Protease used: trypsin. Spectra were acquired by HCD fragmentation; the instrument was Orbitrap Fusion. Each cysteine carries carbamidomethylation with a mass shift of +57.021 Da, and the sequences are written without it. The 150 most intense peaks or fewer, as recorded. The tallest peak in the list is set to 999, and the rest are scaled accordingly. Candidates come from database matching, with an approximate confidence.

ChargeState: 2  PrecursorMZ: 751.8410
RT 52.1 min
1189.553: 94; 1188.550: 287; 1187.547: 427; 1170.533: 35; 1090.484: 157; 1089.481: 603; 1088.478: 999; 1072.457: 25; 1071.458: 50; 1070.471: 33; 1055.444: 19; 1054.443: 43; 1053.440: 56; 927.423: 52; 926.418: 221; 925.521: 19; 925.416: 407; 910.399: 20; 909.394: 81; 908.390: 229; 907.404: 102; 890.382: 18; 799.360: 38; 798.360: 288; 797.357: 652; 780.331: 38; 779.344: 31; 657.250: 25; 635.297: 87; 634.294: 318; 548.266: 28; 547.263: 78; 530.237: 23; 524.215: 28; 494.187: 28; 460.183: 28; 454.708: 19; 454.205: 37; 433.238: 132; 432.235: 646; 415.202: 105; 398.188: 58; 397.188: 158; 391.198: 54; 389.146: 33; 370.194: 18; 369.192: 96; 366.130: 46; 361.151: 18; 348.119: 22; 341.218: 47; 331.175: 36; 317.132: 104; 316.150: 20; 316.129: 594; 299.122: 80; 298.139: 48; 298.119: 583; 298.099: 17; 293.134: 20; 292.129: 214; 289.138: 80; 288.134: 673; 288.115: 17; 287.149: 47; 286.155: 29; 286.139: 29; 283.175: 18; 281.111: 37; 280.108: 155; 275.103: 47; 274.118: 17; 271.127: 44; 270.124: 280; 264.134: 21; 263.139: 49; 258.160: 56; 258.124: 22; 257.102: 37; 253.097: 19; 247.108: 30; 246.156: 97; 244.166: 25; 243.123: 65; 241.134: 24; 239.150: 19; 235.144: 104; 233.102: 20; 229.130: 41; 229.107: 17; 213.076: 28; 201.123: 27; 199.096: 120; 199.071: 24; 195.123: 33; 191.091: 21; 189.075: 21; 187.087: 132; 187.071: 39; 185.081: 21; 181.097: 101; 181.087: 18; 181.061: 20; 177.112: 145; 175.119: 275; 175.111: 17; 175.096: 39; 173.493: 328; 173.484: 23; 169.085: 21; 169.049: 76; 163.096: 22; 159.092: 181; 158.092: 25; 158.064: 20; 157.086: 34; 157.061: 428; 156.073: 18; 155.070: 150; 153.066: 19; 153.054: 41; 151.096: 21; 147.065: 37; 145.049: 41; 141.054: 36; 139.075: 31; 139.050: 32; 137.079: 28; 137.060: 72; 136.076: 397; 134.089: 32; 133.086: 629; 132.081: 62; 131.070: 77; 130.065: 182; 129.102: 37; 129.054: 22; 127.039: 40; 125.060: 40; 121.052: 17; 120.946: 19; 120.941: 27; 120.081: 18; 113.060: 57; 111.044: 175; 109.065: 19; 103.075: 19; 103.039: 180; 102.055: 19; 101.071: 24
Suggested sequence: EWVYQYSDWAR (secure, 99%)
Modifications: none
Molecular formula: C71H91N17O20
Error: +3.2 ppm
Cleavages seen: 9 of 10
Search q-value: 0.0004
Residues whose order the peaks leave open: E1-W2
Fragment assignments: 101.071: Q immonium | 102.055: a1 | 136.076: Y immonium | 137.079: Y immonium iso1 | 158.092: y1-NH3 | 159.092: W immonium | 175.119: y1 | 229.130: y2-NH3 | 235.144: int. VY-CO | 246.156: y2 | 258.124: int. WA | 258.160: int. WV-CO | 263.139: int. VY | 264.134: int. YQ-CO | 286.155: int. WV | 288.134: a2 | 289.138: a2 iso1 | 292.129: int. YQ | 293.134: int. YQ iso1 | 298.119: b2-H2O | 299.122: b2-H2O iso1 | 316.129: b2 | 317.132: b2 iso1 | 348.119: int. YSD-H2O | 366.130: int. YSD | 389.146: int. SDW | 391.198: int. VYQ | 397.188: b3-H2O | 398.188: b3-H2O iso1 | 415.202: b3 | 432.235: y3 | 433.238: y3 iso1 | 454.205: y7-H2O^2 | 454.708: y7-H2O^2 iso1 | 460.183: int. SDWA | 494.187: int. QYSD | 530.237: y4-NH3 | 547.263: y4 | 548.266: y4 iso1 | 634.294: y5 | 635.297: y5 iso1 | 779.344: y6-H2O | 780.331: y6-NH3 | 797.357: y6 | 798.360: y6 iso1 | 799.360: y6 iso2 | 907.404: y7-H2O | 908.390: y7-NH3 | 909.394: y7-NH3 iso1 | 910.399: y7-NH3 iso2 | 925.416: y7 | 926.418: y7 iso1 | 927.423: y7 iso2 | 1053.440: b8-H2O | 1054.443: b8-H2O iso1 | 1055.444: b8-H2O iso2 | 1070.471: y8-H2O | 1088.478: y8 | 1089.481: y8 iso1 | 1090.484: y8 iso2 | 1187.547: y9 | 1188.550: y9 iso1 | 1189.553: y9 iso2